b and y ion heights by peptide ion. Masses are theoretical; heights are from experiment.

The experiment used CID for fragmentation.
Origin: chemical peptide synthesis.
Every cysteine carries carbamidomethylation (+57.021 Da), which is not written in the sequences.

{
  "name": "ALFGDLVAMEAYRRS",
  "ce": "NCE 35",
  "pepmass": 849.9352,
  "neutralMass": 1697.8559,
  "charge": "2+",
  "masses": [262.151, 332.197, 492.240, 504.245, 541.774, 581.315, 598.316, 617.329, 652.353, 655.830, 684.340, 716.398, 719.363, 757.875, 781.395, 787.435, 797.414, 814.417, 912.436, 918.475, 983.473, 1047.518, 1082.541, 1118.555, 1367.674, 1437.719],
  "heights": [3, 1, 4, 8, 5, 3, 100, 9, 13, 5, 6, 6, 1, 17, 3, 4, 49, 5, 4, 3, 6, 4, 3, 1, 1, 4],
  "annotation": ["y(2)+", "b(3)+", "y(8)++", "b(5)+", "y(9)++", "y(4)+", "y(10)++", "b(6)+", "y(5)+", "y(11)++", "y(12)++", "b(7)+", "b(13)++", "y(13)++", "y(6)+", "b(8)+", "b(14)++", "y(14)++", "y(7)+", "b(9)+", "y(8)+", "b(10)+", "y(9)+", "b(11)+", "y(12)+", "b(13)+"]
}

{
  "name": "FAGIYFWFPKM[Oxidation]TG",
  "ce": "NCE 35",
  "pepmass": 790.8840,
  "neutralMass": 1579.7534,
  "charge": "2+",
  "masses": [276.134, 324.122, 389.218, 452.217, 549.270, 552.282, 596.778, 629.326, 681.831, 696.339, 699.350, 702.844, 717.350, 753.368, 882.418, 885.429, 1029.486, 1032.498, 1129.551, 1192.550, 1257.646, 1362.655, 1404.681],
  "heights": [6, 4, 10, 8, 100, 15, 2, 2, 6, 69, 24, 12, 3, 14, 40, 41, 36, 74, 8, 55, 12, 6, 5],
  "annotation": ["b(3)+", "y(3)+", "b(4)+", "y(4)+", "y(5)+", "b(5)+", "y(9)++", "b(10)++", "y(11)++", "y(6)+", "b(6)+", "b(11)++", "y(12)++", "b(12)++", "y(7)+", "b(7)+", "y(8)+", "b(8)+", "b(9)+", "y(9)+", "b(10)+", "y(11)+", "b(11)+"]
}

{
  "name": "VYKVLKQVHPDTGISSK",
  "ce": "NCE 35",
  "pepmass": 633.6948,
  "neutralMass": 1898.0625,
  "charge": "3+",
  "masses": [234.145, 263.139, 321.177, 391.234, 402.709, 434.261, 471.238, 479.808, 490.302, 491.282, 520.772, 548.337, 584.801, 592.330, 596.864, 603.386, 648.849, 654.377, 705.391, 707.357, 731.481, 733.412, 754.925, 789.954, 804.410, 818.973, 833.470, 859.540, 876.986, 900.504, 941.469, 958.608, 1040.537, 1095.667, 1168.596],
  "heights": [2, 4, 5, 6, 19, 1, 10, 2, 29, 11, 17, 36, 17, 22, 4, 16, 26, 9, 65, 9, 6, 3, 65, 14, 97, 100, 20, 6, 13, 5, 14, 5, 7, 9, 3],
  "annotation": ["y(2)+", "b(2)+", "y(3)+", "b(3)+", "y(8)++", "y(4)+", "y(9)++", "b(8)++", "b(4)+", "y(5)+", "y(10)++", "b(9)++", "y(11)++", "y(6)+", "b(10)++", "b(5)+", "y(12)++", "b(11)++", "y(13)++", "y(7)+", "b(6)+", "b(13)++", "y(14)++", "b(14)++", "y(8)+", "y(15)++", "b(15)++", "b(7)+", "b(16)++", "y(16)++", "y(9)+", "b(8)+", "y(10)+", "b(9)+", "y(11)+"]
}